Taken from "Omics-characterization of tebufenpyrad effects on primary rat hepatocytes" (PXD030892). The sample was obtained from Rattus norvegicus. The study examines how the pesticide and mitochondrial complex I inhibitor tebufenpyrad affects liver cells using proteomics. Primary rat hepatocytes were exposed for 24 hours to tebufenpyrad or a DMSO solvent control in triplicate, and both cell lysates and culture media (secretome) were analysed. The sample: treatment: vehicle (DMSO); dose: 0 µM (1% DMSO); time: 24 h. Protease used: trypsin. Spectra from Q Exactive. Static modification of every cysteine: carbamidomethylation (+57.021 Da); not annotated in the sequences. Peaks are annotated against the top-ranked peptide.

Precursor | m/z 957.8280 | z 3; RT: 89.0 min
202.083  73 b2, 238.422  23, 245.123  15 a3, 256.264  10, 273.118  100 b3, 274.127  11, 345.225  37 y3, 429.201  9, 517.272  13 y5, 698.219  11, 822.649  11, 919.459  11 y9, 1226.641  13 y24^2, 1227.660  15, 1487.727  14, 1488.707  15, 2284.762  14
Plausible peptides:
1. NSAFPTGTIVVALLGWTSHSISDGN(deam)GLR (60%)